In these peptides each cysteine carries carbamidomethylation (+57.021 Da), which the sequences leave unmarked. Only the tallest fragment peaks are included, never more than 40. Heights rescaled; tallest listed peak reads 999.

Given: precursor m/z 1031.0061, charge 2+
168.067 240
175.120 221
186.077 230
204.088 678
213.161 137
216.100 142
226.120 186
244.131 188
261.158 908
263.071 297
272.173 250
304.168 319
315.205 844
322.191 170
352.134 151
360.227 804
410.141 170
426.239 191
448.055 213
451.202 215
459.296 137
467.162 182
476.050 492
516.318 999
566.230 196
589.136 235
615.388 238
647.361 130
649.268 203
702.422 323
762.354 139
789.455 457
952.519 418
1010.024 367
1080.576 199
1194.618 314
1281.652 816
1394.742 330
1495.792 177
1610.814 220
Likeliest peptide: VGFM(ox)DTLSNQYSSVGVVNK (secure)
Chemical formula: C89H141N23O31S
Calculated monoisotopic mass: 2059.9885 Da
Precursor mass error: +4.5 ppm
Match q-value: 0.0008
Neutral mass: 2059.998 Da
Specificity: one end was not made by the enzyme
Order not fixed by the main ion series: V1-F3, N18-K19
Ions assigned:
168.067 240 none
175.120 221 none
186.077 230 none
204.088 678 none
213.161 137 none
216.100 142 none
226.120 186 none
244.131 188 y2-NH3
261.158 908 y2
263.071 297 internal M(ox)D
272.173 250 none
304.168 319 b3
315.205 844 none
322.191 170 none
352.134 151 internal GFM(ox)
360.227 804 y3
410.141 170 internal FM(ox)D
426.239 191 none
448.055 213 none
451.202 215 b4
459.296 137 y4
467.162 182 internal GFM(ox)D
476.050 492 none
516.318 999 y5
566.230 196 b5
589.136 235 none
615.388 238 y6
647.361 130 none
649.268 203 b6-H2O
702.422 323 y7
762.354 139 b7-H2O
789.455 457 y8
952.519 418 y9
1010.024 367 none
1080.576 199 y10
1194.618 314 y11
1281.652 816 y12
1394.742 330 y13
1495.792 177 y14
1610.814 220 y15

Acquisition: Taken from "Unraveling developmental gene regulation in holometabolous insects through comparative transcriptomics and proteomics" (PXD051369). Derived from Bombyx mori. The sample: material: whole animal; time: egg, freshly laid (white); stage: egg. The protease here was trypsin. Peptides were fragmented with HCD and the spectra were recorded on Orbitrap Exploris 480.